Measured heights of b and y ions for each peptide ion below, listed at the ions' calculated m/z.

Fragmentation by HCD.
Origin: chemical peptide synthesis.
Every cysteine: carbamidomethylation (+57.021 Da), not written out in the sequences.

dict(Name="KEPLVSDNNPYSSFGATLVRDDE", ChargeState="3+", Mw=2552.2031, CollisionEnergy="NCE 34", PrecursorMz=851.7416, msms=[(148.060, 8, "y1+"), (258.145, 14, "b2+"), (355.198, 2, "b3+"), (378.114, 2, "y3+"), (442.230, 2, "b8++"), (468.282, 9, "b4+"), (499.251, 19, "b9++"), (534.215, 34, "y4+"), (547.777, 7, "b10++"), (567.350, 33, "b5+"), (629.309, 3, "b11++"), (633.284, 44, "y5+"), (654.382, 7, "b6+"), (672.825, 2, "b12++"), (746.368, 30, "y6+"), (769.409, 6, "b7+"), (778.865, 2, "y14++"), (847.416, 53, "y7+"), (883.452, 14, "b8+"), (918.453, 28, "y8+"), (975.474, 100, "y9+"), (997.495, 56, "b9+"), (1122.543, 22, "y10+"), (1209.575, 26, "y11+"), (1257.611, 2, "b11+"), (1296.607, 32, "y12+"), (1459.670, 3, "y13+"), (1556.723, 2, "y14+")])

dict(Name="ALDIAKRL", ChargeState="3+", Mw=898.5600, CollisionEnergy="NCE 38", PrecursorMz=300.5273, msms=[(185.128, 6, "b2+"), (244.171, 4, "y4++"), (288.203, 11, "y2+"), (300.155, 2, "b3+"), (300.713, 1, "y5++"), (358.227, 2, "y6++"), (416.298, 18, "y3+"), (487.335, 100, "y4+"), (600.419, 19, "y5+"), (715.446, 15, "y6+")])

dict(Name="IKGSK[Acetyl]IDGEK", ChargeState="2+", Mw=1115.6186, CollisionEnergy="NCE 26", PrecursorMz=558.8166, msms=[(147.113, 6, "y1+"), (242.186, 19, "b2+"), (333.177, 13, "y3+"), (448.204, 4, "y4+"), (502.275, 59, "y9++"), (556.345, 2, "b5+"), (561.288, 3, "y5+"), (669.429, 2, "b6+"), (731.393, 3, "y6+"), (784.456, 10, "b7+"), (818.425, 4, "y7+"), (875.447, 100, "y8+"), (970.520, 5, "b9+"), (1003.542, 4, "y9+")])

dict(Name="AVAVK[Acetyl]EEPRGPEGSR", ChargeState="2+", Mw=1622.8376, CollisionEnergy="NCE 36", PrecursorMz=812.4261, msms=[(171.113, 42, "b2+"), (175.119, 27, "y1+"), (242.150, 50, "b3+"), (319.172, 39, "y3+"), (341.218, 23, "b4+"), (428.225, 100, "y8++"), (492.746, 9, "y9++"), (511.324, 5, "b5+"), (602.289, 30, "y6+"), (691.855, 7, "y12++"), (727.373, 15, "y13++"), (855.443, 22, "y8+"), (1022.563, 13, "b9+"), (1305.680, 7, "b12+")])

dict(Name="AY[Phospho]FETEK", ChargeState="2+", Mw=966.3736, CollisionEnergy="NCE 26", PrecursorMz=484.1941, msms=[(147.113, 14, "y1+"), (276.155, 7, "y2+"), (315.074, 68, "b2+"), (377.203, 24, "y3+"), (462.142, 13, "b3+"), (506.246, 16, "y4+"), (591.185, 7, "b4+"), (653.314, 100, "y5+"), (692.233, 3, "b5+"), (896.344, 43, "y6+")])

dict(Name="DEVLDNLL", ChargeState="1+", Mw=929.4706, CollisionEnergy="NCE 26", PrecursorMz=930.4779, msms=[(245.077, 64, "b2+"), (245.186, 8, "y2+"), (344.145, 100, "b3+"), (457.229, 36, "b4+"), (572.256, 27, "b5+"), (587.340, 7, "y5+"), (686.299, 32, "b6+"), (799.383, 98, "b7+")])

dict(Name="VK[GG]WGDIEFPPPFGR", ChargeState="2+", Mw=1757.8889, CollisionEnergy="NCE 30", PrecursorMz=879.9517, msms=[(175.119, 5, "y1+"), (232.140, 6, "y2+"), (342.214, 24, "b2+"), (476.262, 12, "y4+"), (528.293, 17, "b3+"), (573.314, 22, "y5+"), (670.367, 100, "y6+"), (700.341, 4, "b5+"), (813.425, 10, "b6+"), (817.436, 28, "y7+"), (830.418, 9, "y13++"), (942.468, 7, "b7+"), (946.478, 26, "y8+"), (1059.562, 18, "y9+"), (1089.536, 18, "b8+"), (1174.589, 6, "y10+"), (1186.589, 6, "b9+"), (1231.611, 33, "y11+"), (1417.690, 65, "y12+")])

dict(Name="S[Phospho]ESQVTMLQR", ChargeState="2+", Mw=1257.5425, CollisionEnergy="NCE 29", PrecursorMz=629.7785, msms=[(175.119, 18, "y1+"), (297.048, 6, "b2+"), (303.178, 12, "y2+"), (416.262, 17, "y3+"), (547.302, 28, "y4+"), (611.207, 4, "b5+"), (648.350, 100, "y5+"), (747.418, 62, "y6+"), (875.477, 36, "y7+"), (962.509, 20, "y8+")])

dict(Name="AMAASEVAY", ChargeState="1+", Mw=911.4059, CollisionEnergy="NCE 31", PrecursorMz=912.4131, msms=[(182.081, 11, "y1+"), (203.085, 41, "b2+"), (253.118, 14, "y2+"), (274.122, 100, "b3+"), (345.159, 56, "b4+"), (432.191, 14, "b5+"), (561.234, 49, "b6+"), (660.302, 20, "b7+")])

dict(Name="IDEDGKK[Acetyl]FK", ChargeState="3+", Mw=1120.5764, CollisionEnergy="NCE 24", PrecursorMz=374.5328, msms=[(147.113, 4, "y1+"), (229.118, 3, "b2+"), (294.181, 3, "y2+"), (325.205, 13, "y5++"), (382.719, 10, "y6++"), (447.240, 11, "y7++"), (464.287, 7, "y3+"), (504.753, 100, "y8++"), (592.382, 1, "y4+"), (649.403, 7, "y5+"), (764.430, 11, "y6+")])

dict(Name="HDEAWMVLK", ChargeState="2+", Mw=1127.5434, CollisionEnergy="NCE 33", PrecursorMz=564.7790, msms=[(147.113, 81, "y1+"), (253.093, 45, "b2+"), (260.197, 77, "y2+"), (320.130, 6, "b5++"), (359.265, 19, "y3+"), (382.136, 13, "b3+"), (385.650, 7, "b6++"), (453.173, 24, "b4+"), (490.306, 9, "y4+"), (639.252, 48, "b5+"), (676.385, 6, "y5+"), (747.422, 7, "y6+"), (770.293, 100, "b6+"), (869.361, 74, "b7+"), (876.465, 13, "y7+"), (982.445, 12, "b8+"), (991.492, 30, "y8+")])

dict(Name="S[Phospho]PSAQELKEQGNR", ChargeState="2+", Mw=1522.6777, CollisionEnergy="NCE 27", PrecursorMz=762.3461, msms=[(175.119, 3, "y1+"), (346.183, 4, "y3+"), (474.242, 6, "y4+"), (551.286, 5, "y9++"), (586.805, 16, "y10++"), (603.284, 13, "y5+"), (630.321, 52, "y11++"), (678.847, 100, "y12++"), (731.379, 12, "y6+"), (844.464, 11, "y7+"), (973.506, 15, "y8+"), (1101.565, 15, "y9+"), (1172.602, 12, "y10+"), (1259.634, 3, "y11+")])

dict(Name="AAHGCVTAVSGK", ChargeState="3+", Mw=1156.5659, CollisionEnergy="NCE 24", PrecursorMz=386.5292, msms=[(143.081, 2, "b2+"), (147.113, 10, "y1+"), (195.621, 4, "y4++"), (204.134, 21, "y2+"), (231.140, 3, "y5++"), (249.100, 4, "b5++"), (280.140, 7, "b3+"), (281.663, 6, "y6++"), (291.166, 83, "y3+"), (298.634, 4, "b6++"), (337.162, 5, "b4+"), (349.158, 28, "b7++"), (384.677, 3, "b8++"), (390.235, 63, "y4+"), (434.211, 1, "b9++"), (461.272, 100, "y5+"), (497.193, 41, "b5+"), (543.772, 1, "y11++"), (562.320, 55, "y6+"), (596.261, 31, "b6+"), (661.388, 1, "y7+"), (697.309, 7, "b7+"), (768.346, 10, "b8+")])